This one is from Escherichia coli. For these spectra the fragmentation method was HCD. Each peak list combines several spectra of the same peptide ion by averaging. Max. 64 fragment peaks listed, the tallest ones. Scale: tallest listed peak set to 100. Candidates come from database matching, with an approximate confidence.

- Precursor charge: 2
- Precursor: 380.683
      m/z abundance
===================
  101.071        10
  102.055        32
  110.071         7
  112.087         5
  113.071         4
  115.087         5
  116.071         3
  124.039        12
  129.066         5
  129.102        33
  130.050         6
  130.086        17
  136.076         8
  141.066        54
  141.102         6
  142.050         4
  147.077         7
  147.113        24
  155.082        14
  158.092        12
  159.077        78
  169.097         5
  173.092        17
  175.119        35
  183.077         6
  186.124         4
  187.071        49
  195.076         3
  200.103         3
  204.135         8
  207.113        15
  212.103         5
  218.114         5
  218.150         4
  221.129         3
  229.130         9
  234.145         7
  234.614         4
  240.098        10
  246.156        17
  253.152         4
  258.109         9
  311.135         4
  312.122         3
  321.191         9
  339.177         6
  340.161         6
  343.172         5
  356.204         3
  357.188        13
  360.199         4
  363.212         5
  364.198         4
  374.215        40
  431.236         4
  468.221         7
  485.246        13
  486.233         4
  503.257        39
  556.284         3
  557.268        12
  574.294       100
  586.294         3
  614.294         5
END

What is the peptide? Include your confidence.
GEAEQAR (confident)

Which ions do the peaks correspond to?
{"y1": 175.119, "y2": 246.156, "y3": 374.215, "y4": 503.257, "y5": 574.294, "b2": 187.071, "b3": 258.109, "y1-NH3": 158.092, "y2-NH3": 229.130, "y3-H2O": 356.204, "y3-NH3": 357.188, "y4-H2O": 485.246, "y4-NH3": 486.233, "y5-H2O": 556.284, "y5-NH3": 557.268, "b3-H2O": 240.098, "a2": 159.077, "int QA": 200.103, "imm Q": 101.071, "imm E": 102.055, "imm R-NH3": 112.087}

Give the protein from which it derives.
Ribosome-recycling factor (frr, P0A805), residues 119 to 125.